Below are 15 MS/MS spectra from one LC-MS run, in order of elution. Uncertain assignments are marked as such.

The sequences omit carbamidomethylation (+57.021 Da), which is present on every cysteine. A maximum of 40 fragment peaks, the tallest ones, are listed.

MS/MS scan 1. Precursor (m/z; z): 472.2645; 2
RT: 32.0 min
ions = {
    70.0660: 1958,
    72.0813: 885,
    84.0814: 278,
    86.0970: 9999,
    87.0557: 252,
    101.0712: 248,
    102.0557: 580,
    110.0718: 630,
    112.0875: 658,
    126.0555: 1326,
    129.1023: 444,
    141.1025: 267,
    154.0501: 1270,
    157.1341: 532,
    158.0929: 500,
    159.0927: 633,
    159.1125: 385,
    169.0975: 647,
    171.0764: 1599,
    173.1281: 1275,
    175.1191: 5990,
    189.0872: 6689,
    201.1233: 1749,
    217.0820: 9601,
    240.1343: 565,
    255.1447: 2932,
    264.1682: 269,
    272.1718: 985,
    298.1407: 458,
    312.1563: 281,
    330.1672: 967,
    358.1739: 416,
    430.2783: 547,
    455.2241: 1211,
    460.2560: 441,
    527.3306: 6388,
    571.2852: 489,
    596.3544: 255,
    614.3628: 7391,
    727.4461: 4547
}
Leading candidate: SEISPAALR, 60% / TDISPAALR, 20%
Different peptides fit this precursor.
Matched peaks for the leading candidate:
- 86.0970: Imm-L/I
- 217.0820: b2
- 614.3628: y6
- 189.0872: a2
- 527.3306: y5
- 175.1191: y1
- 727.4461: y7
- 70.0660: Imm-P
- 201.1233: internal IS
- 173.1281: internal IS-CO
- 330.1672: b3
- 112.0875: Imm-R-NH3
- 169.0975: internal PA
- 102.0557: Imm-E
- 240.1343: internal PAA
- 430.2783: y4
- 158.0929: y1-NH3
- 312.1563: b3-H2O
- 264.1682: y5++
- 141.1025: internal PA-CO
- 596.3544: y6-H2O

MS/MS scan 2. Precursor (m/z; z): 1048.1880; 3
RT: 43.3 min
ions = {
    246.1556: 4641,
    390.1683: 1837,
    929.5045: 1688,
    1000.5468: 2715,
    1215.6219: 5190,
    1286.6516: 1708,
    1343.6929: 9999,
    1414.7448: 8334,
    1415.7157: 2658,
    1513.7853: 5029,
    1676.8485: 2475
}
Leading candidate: IM[+15.9949]ELHHDKHHATYVAGANTALEQLAEAR, 90%
Calculated mass: 3141.5414 Da
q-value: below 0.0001
Matched peaks:
- 1343.6929: y13
- 1414.7448: y14
- 1215.6219: y11
- 1513.7853: y15
- 246.1556: y2
- 1000.5468: y9
- 1676.8485: y16
- 390.1683: b3
- 1286.6516: y12
- 929.5045: y8

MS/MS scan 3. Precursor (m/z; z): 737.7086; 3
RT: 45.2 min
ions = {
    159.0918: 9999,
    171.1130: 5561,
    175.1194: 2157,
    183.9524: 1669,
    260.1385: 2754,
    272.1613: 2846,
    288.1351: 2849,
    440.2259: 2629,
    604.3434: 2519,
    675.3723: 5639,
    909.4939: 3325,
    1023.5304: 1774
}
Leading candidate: GITWIDDSKATNPHAAASSLR, 90%
Calculated mass: 2210.1080 Da
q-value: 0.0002
Matched peaks:
- 159.0918: Imm-W
- 171.1130: b2
- 909.4939: y9
- 288.1351: internal TW
- 272.1613: b3
- 260.1385: internal TW-CO
- 440.2259: b4-H2O
- 604.3434: y6
- 175.1194: y1
- 1023.5304: y10

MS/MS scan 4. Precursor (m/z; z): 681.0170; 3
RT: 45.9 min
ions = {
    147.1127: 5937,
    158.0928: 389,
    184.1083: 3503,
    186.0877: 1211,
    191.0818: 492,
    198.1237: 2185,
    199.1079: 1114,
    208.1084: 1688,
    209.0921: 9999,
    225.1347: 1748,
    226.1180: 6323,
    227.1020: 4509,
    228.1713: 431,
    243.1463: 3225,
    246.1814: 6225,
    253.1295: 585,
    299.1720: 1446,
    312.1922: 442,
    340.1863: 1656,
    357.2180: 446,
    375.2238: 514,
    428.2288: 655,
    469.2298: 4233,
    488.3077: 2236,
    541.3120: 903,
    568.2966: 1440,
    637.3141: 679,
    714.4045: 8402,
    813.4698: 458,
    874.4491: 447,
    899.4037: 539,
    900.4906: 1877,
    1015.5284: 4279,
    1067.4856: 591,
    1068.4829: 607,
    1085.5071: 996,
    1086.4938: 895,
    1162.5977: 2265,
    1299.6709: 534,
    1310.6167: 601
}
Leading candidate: NKNAISNHFDSVPELEVK, 99%
Calculated mass: 2040.0276 Da
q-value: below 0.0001
Matched peaks:
- 209.0921: internal PE-H2O
- 714.4045: y6
- 226.1180: b2-NH3
- 246.1814: y2
- 147.1127: y1
- 227.1020: internal PE
- 1015.5284: y9
- 469.2298: internal PELE
- 243.1463: b2
- 1162.5977: y10
- 488.3077: y4
- 900.4906: y8
- 225.1347: b2-H2O
- 340.1863: internal PEL
- 299.1720: internal NAI
- 568.2966: internal PELEV
- 186.0877: internal NA
- 199.1079: internal PE-CO
- 541.3120: b5
- 428.2288: b4
- 1310.6167: b12-NH3
- 1299.6709: y11
- 375.2238: y3
- 813.4698: y7
- 357.2180: y3-H2O
- 228.1713: y2-H2O
- 158.0928: internal NA-CO

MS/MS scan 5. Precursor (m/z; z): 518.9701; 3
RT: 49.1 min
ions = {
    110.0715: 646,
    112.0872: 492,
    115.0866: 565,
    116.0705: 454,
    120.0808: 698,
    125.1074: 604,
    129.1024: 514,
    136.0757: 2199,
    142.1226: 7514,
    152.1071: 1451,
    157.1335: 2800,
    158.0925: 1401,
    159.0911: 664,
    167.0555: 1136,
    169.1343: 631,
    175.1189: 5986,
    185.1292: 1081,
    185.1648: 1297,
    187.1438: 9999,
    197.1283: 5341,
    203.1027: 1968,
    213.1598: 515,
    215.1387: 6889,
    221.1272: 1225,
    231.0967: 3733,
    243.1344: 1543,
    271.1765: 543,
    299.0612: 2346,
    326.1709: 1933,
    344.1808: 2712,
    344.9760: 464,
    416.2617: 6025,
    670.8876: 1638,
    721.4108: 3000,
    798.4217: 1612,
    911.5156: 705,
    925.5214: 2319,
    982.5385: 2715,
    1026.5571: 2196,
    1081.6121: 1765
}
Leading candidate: ITELVAIRQDQLR, 90%
Calculated mass: 1553.8889 Da
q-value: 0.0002
Matched peaks:
- 187.1438: a2
- 215.1387: b2
- 416.2617: y3
- 175.1189: y1
- 197.1283: b2-H2O
- 231.0967: internal TE
- 721.4108: y12++
- 157.1335: internal AI-CO
- 982.5385: y8-NH3
- 344.1808: b3
- 203.1027: internal TE-CO
- 326.1709: b3-H2O
- 1081.6121: y9-NH3
- 670.8876: y11++
- 798.4217: y6-NH3
- 243.1344: internal EL
- 158.0925: y1-NH3
- 185.1648: internal LV-CO
- 185.1292: internal AI
- 271.1765: y2-NH3
- 213.1598: internal LV
- 112.0872: Imm-R-NH3

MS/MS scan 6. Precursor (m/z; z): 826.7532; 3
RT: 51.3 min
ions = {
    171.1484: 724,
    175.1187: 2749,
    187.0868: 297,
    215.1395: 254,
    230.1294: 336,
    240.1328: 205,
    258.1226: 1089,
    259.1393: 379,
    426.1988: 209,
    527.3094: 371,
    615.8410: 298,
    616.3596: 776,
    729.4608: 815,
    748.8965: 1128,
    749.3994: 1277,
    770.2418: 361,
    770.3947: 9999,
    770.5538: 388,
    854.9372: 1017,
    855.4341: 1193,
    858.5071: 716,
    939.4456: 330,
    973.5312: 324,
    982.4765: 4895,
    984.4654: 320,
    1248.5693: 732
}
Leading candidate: AWLRQDPDHETRDELAGVITR, 90%
Calculated mass: 2477.2411 Da
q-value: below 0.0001
Matched peaks:
- 770.3947: b6
- 982.4765: b8
- 175.1187: y1
- 749.3994: y13++ isotope
- 855.4341: y15++ isotope
- 748.8965: y13++
- 258.1226: b2
- 854.9372: y15++
- 729.4608: y7
- 1248.5693: b10
- 858.5071: y8
- 259.1393: y2-NH3
- 527.3094: b4
- 230.1294: a2
- 973.5312: y9
- 615.8410: y11++
- 215.1395: internal IT

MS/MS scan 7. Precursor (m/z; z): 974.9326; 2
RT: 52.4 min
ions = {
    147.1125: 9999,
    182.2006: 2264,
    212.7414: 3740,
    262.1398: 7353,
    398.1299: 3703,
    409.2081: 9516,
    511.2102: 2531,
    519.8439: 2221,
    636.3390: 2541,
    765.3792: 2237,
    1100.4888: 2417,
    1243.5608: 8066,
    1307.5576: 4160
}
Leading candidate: EGNDLIHEM[+15.9949]EEAGVFDK, 90%
Calculated mass: 1947.8520 Da
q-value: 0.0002
Matched peaks:
- 147.1125: y1
- 409.2081: y3
- 1243.5608: y11-CH4SO
- 262.1398: y2
- 1307.5576: y11
- 398.1299: b4-H2O
- 636.3390: y6
- 511.2102: b5-H2O
- 765.3792: y7

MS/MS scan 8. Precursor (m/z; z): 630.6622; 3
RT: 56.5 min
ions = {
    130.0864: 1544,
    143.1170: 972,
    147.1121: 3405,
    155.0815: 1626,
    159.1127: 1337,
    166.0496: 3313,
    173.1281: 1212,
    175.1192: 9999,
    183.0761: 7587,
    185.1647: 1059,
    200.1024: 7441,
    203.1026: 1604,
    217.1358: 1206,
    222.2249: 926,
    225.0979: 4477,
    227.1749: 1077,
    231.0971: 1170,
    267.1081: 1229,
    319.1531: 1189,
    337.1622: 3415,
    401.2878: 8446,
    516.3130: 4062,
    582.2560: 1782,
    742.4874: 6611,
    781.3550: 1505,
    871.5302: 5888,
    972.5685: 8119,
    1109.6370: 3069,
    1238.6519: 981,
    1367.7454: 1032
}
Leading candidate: AQHSVEEHTEILDLIR, 99%
Calculated mass: 1888.9643 Da
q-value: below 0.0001
Matched peaks:
- 175.1192: y1
- 401.2878: y3
- 972.5685: y8
- 183.0761: b2-NH3
- 200.1024: b2
- 742.4874: y6
- 871.5302: y7
- 225.0979: internal HS
- 516.3130: y4
- 337.1622: b3
- 1109.6370: y9
- 203.1026: internal TE-CO
- 781.3550: b7
- 267.1081: internal EH
- 319.1531: b3-H2O
- 231.0971: internal TE
- 227.1749: internal IL
- 1238.6519: y10

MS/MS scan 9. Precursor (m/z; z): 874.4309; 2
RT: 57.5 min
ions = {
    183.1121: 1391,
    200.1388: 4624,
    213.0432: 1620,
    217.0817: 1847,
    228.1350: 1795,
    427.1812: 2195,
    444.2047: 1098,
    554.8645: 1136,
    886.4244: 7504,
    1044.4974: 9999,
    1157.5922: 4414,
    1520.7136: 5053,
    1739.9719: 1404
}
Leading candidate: QVSEFLGTPVEEQER, 90%
Calculated mass: 1746.8424 Da
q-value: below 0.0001
Matched peaks:
- 1044.4974: y9
- 886.4244: y7
- 1520.7136: y13
- 200.1388: a2
- 1157.5922: y10
- 427.1812: b4-NH3
- 217.0817: internal SE
- 228.1350: b2
- 444.2047: b4

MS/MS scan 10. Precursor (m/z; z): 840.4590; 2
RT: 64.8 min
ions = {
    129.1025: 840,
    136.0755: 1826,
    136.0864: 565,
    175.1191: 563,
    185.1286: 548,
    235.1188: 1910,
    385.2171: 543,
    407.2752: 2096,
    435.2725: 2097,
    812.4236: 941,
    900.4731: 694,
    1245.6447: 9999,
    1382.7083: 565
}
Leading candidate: ALIHPTFGTPEEVLR, 90%
Calculated mass: 1678.9043 Da
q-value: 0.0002
Matched peaks:
- 1245.6447: y11
- 435.2725: b4
- 407.2752: a4
- 235.1188: internal HP
- 900.4731: y8
- 1382.7083: y12
- 175.1191: y1
- 185.1286: b2

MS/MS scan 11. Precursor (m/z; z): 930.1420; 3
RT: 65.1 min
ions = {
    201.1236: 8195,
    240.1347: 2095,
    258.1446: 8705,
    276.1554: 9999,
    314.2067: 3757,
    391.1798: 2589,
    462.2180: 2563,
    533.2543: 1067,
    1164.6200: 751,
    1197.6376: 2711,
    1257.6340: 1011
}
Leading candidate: TVLVTSVERPDREEGTIEMLAADEK, 90%
Calculated mass: 2787.3960 Da
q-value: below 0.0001
Matched peaks:
- 276.1554: y2
- 258.1446: y2-H2O
- 201.1236: b2
- 314.2067: b3
- 1197.6376: b11
- 391.1798: y3
- 462.2180: y4
- 533.2543: y5

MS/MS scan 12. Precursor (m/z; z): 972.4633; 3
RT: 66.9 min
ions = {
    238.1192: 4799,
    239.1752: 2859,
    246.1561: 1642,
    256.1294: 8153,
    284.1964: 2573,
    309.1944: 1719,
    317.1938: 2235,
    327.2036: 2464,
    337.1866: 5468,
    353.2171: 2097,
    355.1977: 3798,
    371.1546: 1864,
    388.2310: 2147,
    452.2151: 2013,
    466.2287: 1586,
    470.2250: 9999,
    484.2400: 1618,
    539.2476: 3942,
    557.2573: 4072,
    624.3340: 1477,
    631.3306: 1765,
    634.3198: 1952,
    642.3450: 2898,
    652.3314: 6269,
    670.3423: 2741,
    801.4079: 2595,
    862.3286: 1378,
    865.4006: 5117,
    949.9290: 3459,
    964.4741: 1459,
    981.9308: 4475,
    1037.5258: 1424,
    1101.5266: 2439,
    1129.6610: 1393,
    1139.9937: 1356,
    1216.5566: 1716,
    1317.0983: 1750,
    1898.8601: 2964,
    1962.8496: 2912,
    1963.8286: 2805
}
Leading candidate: LAVPASVDSIPSSAM[+15.9949]QEDHVSM[+15.9949]GWAAAR, 90%
Calculated mass: 2914.3589 Da
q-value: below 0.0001
Matched peaks:
- 470.2250: internal PASVD
- 256.1294: internal PAS
- 865.4006: y8
- 238.1192: internal PAS-H2O
- 981.9308: y18++
- 557.2573: internal PASVDS
- 355.1977: internal VPAS
- 949.9290: y18-CH4SO++
- 1898.8601: y18-CH4SO
- 1962.8496: y18
- 284.1964: b3
- 1101.5266: y10
- 317.1938: y3
- 388.2310: y4
- 631.3306: y6
- 1216.5566: y11
- 246.1561: y2
- 964.4741: y9
- 1037.5258: y10-CH4SO

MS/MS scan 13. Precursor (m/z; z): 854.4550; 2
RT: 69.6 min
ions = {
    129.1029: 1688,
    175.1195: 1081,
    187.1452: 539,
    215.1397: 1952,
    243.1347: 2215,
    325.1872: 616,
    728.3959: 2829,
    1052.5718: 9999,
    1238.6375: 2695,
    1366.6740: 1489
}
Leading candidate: ELVGAGEPLNPEVIDR, 90%
Calculated mass: 1706.8839 Da
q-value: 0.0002
Matched peaks:
- 1052.5718: y9
- 728.3959: y6
- 1238.6375: y11
- 243.1347: b2
- 215.1397: a2
- 175.1195: y1
- 325.1872: internal PLN

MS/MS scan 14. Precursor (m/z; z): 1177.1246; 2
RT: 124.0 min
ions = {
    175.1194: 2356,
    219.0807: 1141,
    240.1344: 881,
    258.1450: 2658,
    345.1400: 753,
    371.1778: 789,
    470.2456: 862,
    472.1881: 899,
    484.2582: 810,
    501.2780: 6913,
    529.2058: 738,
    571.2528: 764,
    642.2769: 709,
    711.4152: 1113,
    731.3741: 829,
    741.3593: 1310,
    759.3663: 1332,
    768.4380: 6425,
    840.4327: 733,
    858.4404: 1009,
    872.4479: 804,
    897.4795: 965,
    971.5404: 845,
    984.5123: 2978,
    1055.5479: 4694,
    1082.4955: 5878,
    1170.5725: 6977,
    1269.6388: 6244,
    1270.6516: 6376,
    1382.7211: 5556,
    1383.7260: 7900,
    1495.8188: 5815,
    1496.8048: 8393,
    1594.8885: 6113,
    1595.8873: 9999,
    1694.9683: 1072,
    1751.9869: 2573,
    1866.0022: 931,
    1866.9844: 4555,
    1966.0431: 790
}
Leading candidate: GLSMVDGVVLLVDASEGPLPQTR, 99%
Calculated mass: 2352.2359 Da
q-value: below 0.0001
Matched peaks:
- 1595.8873: y15 isotope
- 1383.7260: y13 isotope
- 1170.5725: y11
- 501.2780: y4
- 768.4380: y7
- 1270.6516: y12 isotope
- 1269.6388: y12
- 1594.8885: y15
- 1495.8188: y14
- 1382.7211: y13
- 1055.5479: y10
- 984.5123: y9
- 258.1450: b3
- 175.1194: y1
- 759.3663: b8
- 741.3593: b8-H2O
- 219.0807: internal SM
- 711.4152: y6
- 858.4404: b9
- 897.4795: y8
- 1866.0022: y18
- 240.1344: b3-H2O
- 470.2456: b5-H2O
- 731.3741: a8
- 371.1778: b4-H2O
- 345.1400: internal ASEG
- 840.4327: b9-H2O

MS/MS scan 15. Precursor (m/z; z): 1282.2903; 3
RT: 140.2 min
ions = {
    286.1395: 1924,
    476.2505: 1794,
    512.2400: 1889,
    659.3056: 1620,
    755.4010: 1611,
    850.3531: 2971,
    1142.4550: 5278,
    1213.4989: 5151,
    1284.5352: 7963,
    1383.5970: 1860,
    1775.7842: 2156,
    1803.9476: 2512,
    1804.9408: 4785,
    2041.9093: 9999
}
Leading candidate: AVDLYGAFVKDQVGQLVPAVEDFVAAYESGDDETAR, 60%
Matched peaks:
- 2041.9093: y19
- 1284.5352: y12
- 1142.4550: y10
- 1213.4989: y11
- 1804.9408: b17 isotope
- 850.3531: y8
- 1803.9476: b17
- 286.1395: b3
- 1383.5970: y13
- 476.2505: y4
- 659.3056: internal PAVEDF

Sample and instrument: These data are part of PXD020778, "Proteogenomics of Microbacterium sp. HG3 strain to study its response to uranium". Material from Microbacterium sp. was analysed. Recorded for this sample: strain: HG3. Protease for the digest: trypsin. Data were collected on Q Exactive HF.